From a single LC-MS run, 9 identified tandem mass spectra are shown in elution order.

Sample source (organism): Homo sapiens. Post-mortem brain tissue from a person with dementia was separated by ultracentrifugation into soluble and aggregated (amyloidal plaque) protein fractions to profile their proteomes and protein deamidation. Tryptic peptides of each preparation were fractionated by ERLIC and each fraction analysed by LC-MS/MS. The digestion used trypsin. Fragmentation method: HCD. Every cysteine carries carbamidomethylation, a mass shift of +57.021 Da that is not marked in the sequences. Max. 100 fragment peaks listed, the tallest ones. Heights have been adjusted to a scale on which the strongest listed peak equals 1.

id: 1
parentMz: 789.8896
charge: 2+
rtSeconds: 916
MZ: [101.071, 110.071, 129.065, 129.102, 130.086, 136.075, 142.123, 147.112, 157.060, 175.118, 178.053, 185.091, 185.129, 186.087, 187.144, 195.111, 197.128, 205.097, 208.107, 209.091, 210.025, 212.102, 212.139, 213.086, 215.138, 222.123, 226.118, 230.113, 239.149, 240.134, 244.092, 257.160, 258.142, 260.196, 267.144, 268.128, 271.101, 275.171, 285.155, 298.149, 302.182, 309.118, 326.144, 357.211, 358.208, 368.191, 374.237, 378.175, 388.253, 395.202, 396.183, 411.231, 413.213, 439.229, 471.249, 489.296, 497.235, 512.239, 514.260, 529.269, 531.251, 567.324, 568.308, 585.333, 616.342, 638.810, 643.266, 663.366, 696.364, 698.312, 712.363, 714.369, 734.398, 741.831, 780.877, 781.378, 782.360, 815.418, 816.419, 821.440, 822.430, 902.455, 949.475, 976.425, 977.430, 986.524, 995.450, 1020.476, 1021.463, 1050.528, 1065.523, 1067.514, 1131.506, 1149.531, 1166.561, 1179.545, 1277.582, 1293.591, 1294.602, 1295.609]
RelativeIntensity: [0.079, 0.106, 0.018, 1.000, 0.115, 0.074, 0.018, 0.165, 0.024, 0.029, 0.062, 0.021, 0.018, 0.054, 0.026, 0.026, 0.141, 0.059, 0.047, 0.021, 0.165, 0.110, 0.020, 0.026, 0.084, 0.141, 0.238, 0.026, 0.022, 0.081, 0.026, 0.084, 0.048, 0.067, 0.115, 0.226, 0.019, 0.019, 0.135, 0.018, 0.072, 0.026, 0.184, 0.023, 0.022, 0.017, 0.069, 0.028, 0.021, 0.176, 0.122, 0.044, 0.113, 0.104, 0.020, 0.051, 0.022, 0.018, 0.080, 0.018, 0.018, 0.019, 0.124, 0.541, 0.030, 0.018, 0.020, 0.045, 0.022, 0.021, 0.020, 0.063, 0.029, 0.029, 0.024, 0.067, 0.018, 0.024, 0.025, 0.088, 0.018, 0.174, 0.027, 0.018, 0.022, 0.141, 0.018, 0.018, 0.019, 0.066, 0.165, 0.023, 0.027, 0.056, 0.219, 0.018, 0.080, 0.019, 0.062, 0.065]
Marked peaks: 147.112 y1, 260.196 y2, 374.237 y3, 585.333 y5, 714.369 y6, 815.418 y7, 902.455 y8, 1065.523 y9, 1166.561 y10, 157.060 b1, 285.155 b2, 413.213 b3, 514.260 b4, 129.102 y1-H2O, 130.086 y1-NH3, 357.211 y3-NH3, 471.249 y4-NH3, 568.308 y5-NH3, 696.364 y6-H2O, 1149.531 y10-NH3, 1277.582 y11-NH3, 638.810 y11-H2O++, 267.144 b2-H2O, 268.128 b2-NH3, 395.202 b3-H2O, 396.183 b3-NH3, 497.235 b4-NH3, 976.425 b8-H2O, 129.065 a1, 257.160 a2, 780.877 precursor-H2O++, 781.378 precursor-NH3++, 212.102 int. PN, 230.113 int. QT, 326.144 int. PNN, 358.208 int. KQT, 439.229 int. PNNL, 101.071 imm(Q), 136.075 imm(Y), 816.419 y7 iso1
ID: [+42.0106]-NKQTYSTEPNNLK
Assignment confidence: 99%
Organism: Homo sapiens; Order not fixed by the main ion series: P9-N10

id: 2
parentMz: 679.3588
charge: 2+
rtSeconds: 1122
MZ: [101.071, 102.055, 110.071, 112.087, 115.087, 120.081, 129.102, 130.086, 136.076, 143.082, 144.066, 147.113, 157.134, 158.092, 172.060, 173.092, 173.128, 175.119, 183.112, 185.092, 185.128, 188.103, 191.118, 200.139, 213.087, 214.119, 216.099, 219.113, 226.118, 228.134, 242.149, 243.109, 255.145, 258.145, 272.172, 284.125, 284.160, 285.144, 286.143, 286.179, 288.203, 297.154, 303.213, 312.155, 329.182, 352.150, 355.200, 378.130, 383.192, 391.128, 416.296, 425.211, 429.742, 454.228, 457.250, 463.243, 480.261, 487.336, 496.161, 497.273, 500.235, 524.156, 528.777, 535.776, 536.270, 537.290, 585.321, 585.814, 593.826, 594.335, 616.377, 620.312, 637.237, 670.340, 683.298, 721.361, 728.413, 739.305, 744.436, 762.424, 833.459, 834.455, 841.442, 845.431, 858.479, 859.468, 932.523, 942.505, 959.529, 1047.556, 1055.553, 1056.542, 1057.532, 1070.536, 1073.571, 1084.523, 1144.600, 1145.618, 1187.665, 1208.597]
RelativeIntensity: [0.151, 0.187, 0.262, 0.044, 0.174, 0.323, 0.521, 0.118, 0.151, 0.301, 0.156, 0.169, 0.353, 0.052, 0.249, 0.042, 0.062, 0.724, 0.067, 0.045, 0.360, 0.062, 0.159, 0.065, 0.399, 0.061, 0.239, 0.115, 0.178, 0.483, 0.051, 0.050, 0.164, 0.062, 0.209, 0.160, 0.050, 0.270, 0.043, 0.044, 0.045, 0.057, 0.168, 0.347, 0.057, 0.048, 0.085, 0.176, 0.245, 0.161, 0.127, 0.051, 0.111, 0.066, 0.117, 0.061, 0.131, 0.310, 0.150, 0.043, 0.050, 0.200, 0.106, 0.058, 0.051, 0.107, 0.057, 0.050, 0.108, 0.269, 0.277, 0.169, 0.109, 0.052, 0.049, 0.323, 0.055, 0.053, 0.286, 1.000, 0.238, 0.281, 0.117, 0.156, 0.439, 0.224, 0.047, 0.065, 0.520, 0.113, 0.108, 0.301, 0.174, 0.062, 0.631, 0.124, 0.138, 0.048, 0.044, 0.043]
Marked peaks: 175.119 y1, 303.213 y2, 416.296 y3, 487.336 y4, 616.377 y5, 744.436 y6, 858.479 y7, 429.742 y7++, 959.529 y8, 480.261 y8++, 1073.571 y9, 537.290 y9++, 593.826 y10++, 172.060 b1, 285.144 b2, 500.235 b4, 158.092 y1-NH3, 841.442 y7-NH3, 942.505 y8-NH3, 1055.553 y9-H2O, 1056.542 y9-NH3, 528.777 y9-NH3++, 585.321 y10-NH3++, 144.066 a1, 329.182 int. INT, 101.071 imm(Q), 102.055 imm(E), 112.087 imm(R-NH3)
ID: [+42.0106]-EINTNQEALKR
Assignment confidence: 99%
Organism: Homo sapiens; Order not fixed by the main ion series: none

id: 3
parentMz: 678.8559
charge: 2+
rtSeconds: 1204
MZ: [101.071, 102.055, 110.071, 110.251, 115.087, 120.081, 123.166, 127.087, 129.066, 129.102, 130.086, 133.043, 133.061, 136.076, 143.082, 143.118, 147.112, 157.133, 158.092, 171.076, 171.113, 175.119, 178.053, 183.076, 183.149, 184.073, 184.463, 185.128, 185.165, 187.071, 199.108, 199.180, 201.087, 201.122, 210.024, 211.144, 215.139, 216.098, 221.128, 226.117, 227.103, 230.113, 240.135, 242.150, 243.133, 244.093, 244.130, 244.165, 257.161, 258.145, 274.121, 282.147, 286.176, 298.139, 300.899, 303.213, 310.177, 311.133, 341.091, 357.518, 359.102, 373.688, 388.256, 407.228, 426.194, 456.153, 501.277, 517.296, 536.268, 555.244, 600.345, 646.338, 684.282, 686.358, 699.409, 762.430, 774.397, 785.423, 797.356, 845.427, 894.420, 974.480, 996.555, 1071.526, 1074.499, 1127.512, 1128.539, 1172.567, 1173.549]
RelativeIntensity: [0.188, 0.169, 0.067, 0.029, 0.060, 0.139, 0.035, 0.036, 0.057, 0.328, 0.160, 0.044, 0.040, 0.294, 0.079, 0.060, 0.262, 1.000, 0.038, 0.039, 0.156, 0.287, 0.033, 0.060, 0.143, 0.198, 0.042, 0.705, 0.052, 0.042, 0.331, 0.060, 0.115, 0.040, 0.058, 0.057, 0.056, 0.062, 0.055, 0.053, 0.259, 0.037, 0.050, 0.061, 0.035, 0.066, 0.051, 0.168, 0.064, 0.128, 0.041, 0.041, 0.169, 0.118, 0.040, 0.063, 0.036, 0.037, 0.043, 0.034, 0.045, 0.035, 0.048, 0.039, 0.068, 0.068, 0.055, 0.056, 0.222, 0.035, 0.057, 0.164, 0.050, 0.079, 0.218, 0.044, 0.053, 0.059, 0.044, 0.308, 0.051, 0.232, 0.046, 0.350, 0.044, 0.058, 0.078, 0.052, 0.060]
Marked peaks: 147.112 y1, 388.256 y3, 517.296 y4, 646.338 y5, 774.397 y6, 845.427 y7, 974.480 y8, 1071.526 y9, 536.268 y9++, 1172.567 y10, 185.128 b2, 286.176 b3, 129.102 y1-H2O, 130.086 y1-NH3, 257.161 y2-H2O, 258.145 y2-NH3, 157.133 a2, 298.139 int. PQ[+0.9840]A, 426.194 int. PQ[+0.9840]AQ, 684.282 int. PQ[+0.9840]AQEE, 101.071 imm(Q), 102.055 imm(E)
ID: AITPQ[+0.9840]AQEELQK
Assignment confidence: 99%
Organism: Homo sapiens; Order not fixed by the main ion series: A1-I2, L10-Q11

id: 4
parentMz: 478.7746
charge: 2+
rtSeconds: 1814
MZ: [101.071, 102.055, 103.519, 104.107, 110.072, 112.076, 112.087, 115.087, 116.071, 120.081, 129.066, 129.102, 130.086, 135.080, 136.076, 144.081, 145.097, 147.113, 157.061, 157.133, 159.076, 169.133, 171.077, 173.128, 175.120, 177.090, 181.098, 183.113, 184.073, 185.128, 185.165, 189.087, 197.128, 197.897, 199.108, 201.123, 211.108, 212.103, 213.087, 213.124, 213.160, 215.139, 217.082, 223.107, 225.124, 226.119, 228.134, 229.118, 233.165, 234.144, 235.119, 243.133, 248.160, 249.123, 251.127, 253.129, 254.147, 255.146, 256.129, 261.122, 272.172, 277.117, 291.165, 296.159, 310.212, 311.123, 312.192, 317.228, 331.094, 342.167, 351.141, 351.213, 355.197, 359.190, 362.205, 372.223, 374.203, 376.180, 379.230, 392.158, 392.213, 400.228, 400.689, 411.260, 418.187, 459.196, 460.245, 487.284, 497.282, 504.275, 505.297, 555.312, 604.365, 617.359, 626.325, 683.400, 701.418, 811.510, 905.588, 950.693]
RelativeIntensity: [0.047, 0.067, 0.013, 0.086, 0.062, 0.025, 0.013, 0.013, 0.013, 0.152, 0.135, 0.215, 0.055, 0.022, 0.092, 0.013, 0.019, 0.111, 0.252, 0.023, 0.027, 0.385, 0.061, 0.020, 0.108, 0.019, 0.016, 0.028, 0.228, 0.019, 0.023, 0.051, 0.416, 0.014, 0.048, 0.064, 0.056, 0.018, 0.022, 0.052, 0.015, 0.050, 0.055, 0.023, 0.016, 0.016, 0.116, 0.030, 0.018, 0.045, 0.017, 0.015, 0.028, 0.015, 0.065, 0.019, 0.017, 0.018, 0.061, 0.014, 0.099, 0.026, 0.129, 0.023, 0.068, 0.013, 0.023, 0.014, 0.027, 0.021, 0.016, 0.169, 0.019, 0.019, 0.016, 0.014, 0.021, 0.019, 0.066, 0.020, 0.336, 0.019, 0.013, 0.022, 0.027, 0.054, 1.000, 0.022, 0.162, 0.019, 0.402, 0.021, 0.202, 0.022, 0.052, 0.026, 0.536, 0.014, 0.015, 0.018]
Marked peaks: 147.113 y1, 234.144 y2, 291.165 y3, 392.213 y4, 505.297 y5, 604.365 y6, 701.418 y7, 351.213 y7++, 157.061 b1, 256.129 b2, 129.102 y1-H2O, 130.086 y1-NH3, 374.203 y4-H2O, 487.284 y5-H2O, 129.066 a1, 228.134 a2, 310.212 int. PVI, 359.190 int. ITGS, 411.260 int. PVIT, 555.312 int. PVITGS
ID: [+42.0106]-NVPVITGSK
Assignment confidence: 99%
Organism: Homo sapiens; Order not fixed by the main ion series: none

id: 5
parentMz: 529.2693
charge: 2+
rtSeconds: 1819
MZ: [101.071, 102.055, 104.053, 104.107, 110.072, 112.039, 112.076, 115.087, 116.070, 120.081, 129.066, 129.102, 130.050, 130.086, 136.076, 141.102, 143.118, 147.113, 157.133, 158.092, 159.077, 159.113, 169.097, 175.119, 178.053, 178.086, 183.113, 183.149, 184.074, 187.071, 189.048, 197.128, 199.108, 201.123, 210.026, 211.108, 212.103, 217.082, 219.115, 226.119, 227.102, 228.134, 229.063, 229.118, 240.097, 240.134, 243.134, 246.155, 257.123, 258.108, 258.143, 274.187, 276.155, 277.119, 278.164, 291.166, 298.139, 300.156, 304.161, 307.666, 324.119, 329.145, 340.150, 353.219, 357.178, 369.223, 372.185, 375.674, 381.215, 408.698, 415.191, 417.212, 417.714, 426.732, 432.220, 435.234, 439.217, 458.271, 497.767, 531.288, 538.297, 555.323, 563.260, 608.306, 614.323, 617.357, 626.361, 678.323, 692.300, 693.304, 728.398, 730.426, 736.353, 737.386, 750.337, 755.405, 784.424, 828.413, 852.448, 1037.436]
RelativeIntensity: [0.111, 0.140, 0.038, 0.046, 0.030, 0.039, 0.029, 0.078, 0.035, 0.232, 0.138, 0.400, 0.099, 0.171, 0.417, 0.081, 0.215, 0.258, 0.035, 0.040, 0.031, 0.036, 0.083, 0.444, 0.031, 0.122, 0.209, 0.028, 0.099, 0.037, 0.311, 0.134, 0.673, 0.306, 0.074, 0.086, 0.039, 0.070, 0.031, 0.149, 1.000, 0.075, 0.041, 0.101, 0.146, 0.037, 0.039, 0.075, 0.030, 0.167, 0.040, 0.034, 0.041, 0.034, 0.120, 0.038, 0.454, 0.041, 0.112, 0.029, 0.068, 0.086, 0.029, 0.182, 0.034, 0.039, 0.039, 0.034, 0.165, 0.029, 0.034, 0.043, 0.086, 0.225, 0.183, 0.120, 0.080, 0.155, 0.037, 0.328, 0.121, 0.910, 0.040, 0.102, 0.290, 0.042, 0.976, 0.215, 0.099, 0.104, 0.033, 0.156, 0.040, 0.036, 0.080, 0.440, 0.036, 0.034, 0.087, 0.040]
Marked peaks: 175.119 y1, 274.187 y2, 458.271 y4, 555.323 y5, 278.164 y5++, 626.361 y6, 755.405 y7, 852.448 y8, 426.732 y8++, 158.092 y1-NH3, 538.297 y5-NH3, 737.386 y7-H2O, 178.086 a1, 298.139 int. PEA, 381.215 int. PPSV, 102.055 imm(E), 136.076 imm(Y)
ID: [+42.0106]-YPEAPPSVR
Assignment confidence: 99%
Organism: Homo sapiens; Order not fixed by the main ion series: P6-S7

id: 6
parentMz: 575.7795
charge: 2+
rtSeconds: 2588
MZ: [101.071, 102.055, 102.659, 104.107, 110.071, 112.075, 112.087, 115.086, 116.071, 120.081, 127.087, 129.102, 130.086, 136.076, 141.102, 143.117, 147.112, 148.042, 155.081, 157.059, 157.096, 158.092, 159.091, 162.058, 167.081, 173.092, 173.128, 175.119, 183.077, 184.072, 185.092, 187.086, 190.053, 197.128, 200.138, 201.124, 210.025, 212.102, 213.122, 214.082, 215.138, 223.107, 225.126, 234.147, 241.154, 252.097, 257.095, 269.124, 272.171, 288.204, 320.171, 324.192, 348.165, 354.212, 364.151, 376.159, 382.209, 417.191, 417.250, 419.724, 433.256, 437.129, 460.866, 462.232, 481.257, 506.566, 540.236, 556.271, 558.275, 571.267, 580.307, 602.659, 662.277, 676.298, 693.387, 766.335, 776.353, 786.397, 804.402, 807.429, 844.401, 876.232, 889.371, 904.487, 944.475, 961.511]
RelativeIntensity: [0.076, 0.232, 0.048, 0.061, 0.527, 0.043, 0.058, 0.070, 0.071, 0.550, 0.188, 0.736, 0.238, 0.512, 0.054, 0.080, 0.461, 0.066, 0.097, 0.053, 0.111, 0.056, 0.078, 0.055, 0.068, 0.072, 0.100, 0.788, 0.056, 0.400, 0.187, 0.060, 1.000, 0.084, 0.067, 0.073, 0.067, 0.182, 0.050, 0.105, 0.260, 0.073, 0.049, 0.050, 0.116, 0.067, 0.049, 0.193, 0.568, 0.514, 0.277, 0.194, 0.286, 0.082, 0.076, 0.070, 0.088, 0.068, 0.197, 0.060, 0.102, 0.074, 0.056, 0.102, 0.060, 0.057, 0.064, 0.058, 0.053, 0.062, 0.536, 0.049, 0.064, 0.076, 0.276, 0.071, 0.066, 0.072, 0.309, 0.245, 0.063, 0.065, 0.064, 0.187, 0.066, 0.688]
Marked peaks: 175.119 y1, 288.204 y2, 417.250 y3, 580.307 y4, 693.387 y5, 807.429 y6, 904.487 y7, 961.511 y8, 481.257 y8++, 190.053 b1, 158.092 y1-NH3, 944.475 y8-NH3, 183.077 b2-CH4SO, 162.058 a1, 269.124 int. GPN, 382.209 int. GPNI, 102.055 imm(E), 112.087 imm(R-NH3), 136.076 imm(Y)
ID: [+42.0106]-M[+15.9949]GPNIYELR
Assignment confidence: 99%
Organism: Homo sapiens; Order not fixed by the main ion series: none

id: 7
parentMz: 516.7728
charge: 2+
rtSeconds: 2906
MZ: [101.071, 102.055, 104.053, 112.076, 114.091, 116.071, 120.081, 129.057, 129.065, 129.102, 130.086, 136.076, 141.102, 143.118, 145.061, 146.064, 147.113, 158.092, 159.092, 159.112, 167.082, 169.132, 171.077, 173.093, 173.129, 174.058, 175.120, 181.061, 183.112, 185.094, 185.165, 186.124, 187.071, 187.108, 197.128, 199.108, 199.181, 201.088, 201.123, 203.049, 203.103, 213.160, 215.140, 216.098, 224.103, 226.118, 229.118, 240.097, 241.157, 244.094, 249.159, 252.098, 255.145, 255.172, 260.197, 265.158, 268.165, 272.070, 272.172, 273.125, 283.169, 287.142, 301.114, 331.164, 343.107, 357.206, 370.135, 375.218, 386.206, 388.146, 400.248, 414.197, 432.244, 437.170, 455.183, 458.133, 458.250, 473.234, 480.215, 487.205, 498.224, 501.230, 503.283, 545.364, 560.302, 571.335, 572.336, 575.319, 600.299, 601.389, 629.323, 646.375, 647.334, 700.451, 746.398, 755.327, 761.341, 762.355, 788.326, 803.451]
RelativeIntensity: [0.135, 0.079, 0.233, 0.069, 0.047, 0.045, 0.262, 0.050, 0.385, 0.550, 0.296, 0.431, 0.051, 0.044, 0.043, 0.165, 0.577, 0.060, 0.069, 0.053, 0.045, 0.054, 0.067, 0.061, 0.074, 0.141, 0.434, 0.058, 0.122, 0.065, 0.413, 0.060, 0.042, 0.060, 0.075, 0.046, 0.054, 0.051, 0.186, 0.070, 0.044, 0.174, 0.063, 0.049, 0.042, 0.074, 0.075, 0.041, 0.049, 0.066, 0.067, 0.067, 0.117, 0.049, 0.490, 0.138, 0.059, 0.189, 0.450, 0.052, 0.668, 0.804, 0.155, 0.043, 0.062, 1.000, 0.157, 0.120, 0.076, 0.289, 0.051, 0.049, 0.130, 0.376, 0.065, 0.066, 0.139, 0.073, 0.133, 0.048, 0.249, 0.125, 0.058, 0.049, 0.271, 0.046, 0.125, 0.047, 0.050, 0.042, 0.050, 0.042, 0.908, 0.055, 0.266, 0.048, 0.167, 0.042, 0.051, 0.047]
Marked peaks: 147.113 y1, 260.197 y2, 375.218 y3, 432.244 y4, 503.283 y5, 560.302 y6, 647.334 y7, 746.398 y8, 174.058 b1, 287.142 b2, 386.206 b3, 473.234 b4, 129.102 y1-H2O, 130.086 y1-NH3, 357.206 y3-H2O, 629.323 y7-H2O, 755.327 b8-H2O, 146.064 a1, 216.098 int. SGA, 244.094 int. AGD, 301.114 int. GAGD, 104.053 imm(M)
ID: [+42.0106]-MLVSGAGDIK
Assignment confidence: 99%
Order not fixed by the main ion series: none

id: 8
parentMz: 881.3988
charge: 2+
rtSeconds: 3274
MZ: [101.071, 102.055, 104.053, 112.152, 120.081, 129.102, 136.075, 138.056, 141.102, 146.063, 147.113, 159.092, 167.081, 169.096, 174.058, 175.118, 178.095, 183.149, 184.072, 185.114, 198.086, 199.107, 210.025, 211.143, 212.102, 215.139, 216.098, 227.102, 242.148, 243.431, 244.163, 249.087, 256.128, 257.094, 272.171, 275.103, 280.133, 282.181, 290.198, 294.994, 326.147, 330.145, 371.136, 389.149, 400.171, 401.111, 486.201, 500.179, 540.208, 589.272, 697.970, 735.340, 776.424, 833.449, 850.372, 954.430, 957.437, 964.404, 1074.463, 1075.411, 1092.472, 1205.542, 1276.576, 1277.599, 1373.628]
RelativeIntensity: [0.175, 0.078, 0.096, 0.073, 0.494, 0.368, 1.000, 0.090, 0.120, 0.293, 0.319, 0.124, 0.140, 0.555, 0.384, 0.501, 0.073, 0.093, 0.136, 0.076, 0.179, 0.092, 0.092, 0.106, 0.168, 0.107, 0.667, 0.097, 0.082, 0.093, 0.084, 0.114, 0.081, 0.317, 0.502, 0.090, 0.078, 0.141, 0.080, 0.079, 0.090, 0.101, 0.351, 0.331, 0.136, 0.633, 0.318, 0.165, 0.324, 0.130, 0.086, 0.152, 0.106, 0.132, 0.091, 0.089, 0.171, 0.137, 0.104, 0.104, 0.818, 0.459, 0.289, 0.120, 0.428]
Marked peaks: 175.118 y1, 735.340 y5, 850.372 y6, 964.404 y7, 1092.472 y8, 1205.542 y9, 1276.576 y10, 1373.628 y11, 174.058 b1, 275.103 b2, 389.149 b3, 486.201 b4, 1074.463 y8-H2O, 257.094 b2-H2O, 371.136 b3-H2O, 540.208 b5-NH3, 146.063 a1, 141.102 int. PA-CO, 169.096 int. PA, 198.086 int. TN-H2O, 212.102 int. NP, 216.098 int. TN, 242.148 int. IQ, 282.181 int. PAI, 101.071 imm(Q), 104.053 imm(M), 120.081 imm(F), 136.075 imm(Y)
ID: [+42.0106]-MTNPAIQNDFSYYR
Assignment confidence: 99%
Organism: Homo sapiens; Order not fixed by the main ion series: F10-Y13

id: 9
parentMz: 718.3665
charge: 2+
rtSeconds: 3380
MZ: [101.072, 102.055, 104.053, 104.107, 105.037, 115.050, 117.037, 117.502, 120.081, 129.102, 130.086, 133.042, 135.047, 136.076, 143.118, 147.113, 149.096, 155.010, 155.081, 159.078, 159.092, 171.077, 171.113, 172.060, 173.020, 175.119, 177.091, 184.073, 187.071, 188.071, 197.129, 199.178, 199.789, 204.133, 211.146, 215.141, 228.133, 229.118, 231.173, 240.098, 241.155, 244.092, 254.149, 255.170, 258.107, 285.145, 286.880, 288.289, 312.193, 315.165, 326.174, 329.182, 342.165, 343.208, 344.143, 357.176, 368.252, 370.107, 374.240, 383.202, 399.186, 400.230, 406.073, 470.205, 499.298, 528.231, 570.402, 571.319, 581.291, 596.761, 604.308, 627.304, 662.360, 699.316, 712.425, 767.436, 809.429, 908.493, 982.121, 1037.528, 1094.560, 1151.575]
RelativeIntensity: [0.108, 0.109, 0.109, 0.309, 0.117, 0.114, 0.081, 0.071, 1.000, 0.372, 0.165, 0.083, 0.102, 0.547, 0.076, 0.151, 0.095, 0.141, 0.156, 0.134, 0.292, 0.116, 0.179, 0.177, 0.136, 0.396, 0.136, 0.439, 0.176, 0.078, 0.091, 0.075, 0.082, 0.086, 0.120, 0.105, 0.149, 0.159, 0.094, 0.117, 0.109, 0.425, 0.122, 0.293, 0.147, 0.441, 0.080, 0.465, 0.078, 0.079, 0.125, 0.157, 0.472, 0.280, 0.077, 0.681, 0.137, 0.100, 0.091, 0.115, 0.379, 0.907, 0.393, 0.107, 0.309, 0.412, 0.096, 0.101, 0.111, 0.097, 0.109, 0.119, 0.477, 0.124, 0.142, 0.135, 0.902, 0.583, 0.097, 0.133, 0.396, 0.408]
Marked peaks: 175.119 y1, 343.208 y3, 400.230 y4, 499.298 y5, 662.360 y6, 809.429 y7, 908.493 y8, 1037.528 y9, 1094.560 y10, 1151.575 y11, 172.060 b1, 285.145 b2, 342.165 b3, 399.186 b4, 528.231 b5, 627.304 b6, 383.202 y4-NH3, 115.050 int. GG, 143.118 int. LG-CO, 155.081 int. GP, 159.078 int. GE-CO, 171.113 int. LG, 187.071 int. GE, 228.133 int. LGG, 229.118 int. EV, 244.092 int. GGE, 254.149 int. VGP, 357.176 int. LGGE, 102.055 imm(E), 120.081 imm(F), 136.076 imm(Y)
ID: [+42.0106]-ELGGEVFYVGPAR
Assignment confidence: 99%
Organism: Homo sapiens; Order not fixed by the main ion series: P11-A12